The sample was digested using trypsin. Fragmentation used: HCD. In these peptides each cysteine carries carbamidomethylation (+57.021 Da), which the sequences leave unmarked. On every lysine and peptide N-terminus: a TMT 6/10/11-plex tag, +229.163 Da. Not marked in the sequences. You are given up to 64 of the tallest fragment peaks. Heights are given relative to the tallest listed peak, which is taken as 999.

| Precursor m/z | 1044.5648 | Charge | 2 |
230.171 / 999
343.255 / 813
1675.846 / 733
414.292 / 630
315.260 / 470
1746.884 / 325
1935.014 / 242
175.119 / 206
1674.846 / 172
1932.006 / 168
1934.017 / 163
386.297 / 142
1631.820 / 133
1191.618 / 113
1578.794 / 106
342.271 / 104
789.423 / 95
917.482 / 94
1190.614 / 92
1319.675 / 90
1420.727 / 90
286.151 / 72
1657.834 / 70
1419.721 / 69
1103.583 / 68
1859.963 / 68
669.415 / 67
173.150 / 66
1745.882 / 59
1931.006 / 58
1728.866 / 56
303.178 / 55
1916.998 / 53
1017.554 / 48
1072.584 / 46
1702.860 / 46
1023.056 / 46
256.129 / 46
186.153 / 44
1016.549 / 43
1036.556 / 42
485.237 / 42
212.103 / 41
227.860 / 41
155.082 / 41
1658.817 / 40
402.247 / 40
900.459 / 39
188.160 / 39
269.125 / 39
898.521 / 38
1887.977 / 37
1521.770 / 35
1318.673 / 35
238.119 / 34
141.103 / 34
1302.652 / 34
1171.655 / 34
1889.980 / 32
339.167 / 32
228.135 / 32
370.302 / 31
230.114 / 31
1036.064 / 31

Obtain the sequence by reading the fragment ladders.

Precursor neutral mass is 2087.115 Da (m/z 1044.5648, charge state 2+).

Reading the y ions from the C-terminus, with water plus a proton (19.018) as the start:
y1 175.119: +156.101 = R
y2 303.178: +128.059 = Q
y3 402.247: +99.069 = V
y? 789.423: +387.176 = an open gap
y? 917.482: +128.059 = Q
y? 1016.549: +99.067 = V
y? 1103.583: +87.034 = S
y? 1190.614: +87.031 = S
y? 1318.673: +128.059 = Q
y? 1419.721: +101.048 = T
y? 1674.846: +255.125 = an open gap
y? 1745.882: +71.036 = A
MH+ minus the last y ion: 342.24 = L/I with the terminal +229.16

b ladder, read from the N-terminal end, beginning with a proton (1.007):
b1 343.255: +342.248 = L/I with the terminal +229.16
b2 414.292: +71.037 = A
b? 669.415: +255.123 = an open gap
b? 898.521: +229.106 = a gap (could be Q + T, in either order)
b? 1072.584: +174.063 = tentatively S + S
b? 1171.655: +99.071 = V

Result: LA<gap 255.123>TQSSVQ<gap 387.176>VQR, incomplete where a mass is shown. I and L are not distinguished.

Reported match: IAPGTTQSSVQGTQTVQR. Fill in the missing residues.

PGT weighs 255.122, for the gap of 255.123.
GTQT weighs 387.175, for the gap of 387.176.
Peptide mass: 2087.117 Da (calculated).

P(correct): 99%
Peak annotations: y1 175.119, y2 303.178, y3 402.247, y7 789.423, y8 917.482, y9 1016.549, y10 1103.583, y11 1190.614, y12 1318.673, y13 1419.721, y16 1674.846, y17 1745.882, b1 343.255, b2 414.292, b5 669.415, b7 898.521, b9 1072.584, b10 1171.655, y2-NH3 286.151, y8-NH3 900.459, y17-NH3 1728.866, a1 315.260, a2 386.297, precursor-NH3 2+ 1036.064, internal-PG 155.082, internal-TQ-H2O 212.103, internal-VQ 228.135, internal-TQ 230.114, internal-PGT-H2O 238.119, internal-PGT 256.129, internal-PGTTQ 485.237, tag ion 230.171, y9 iso1 1017.554, precursor-NH3 2+ iso1 1036.556, y11 iso1 1191.618, y13 iso1 1420.727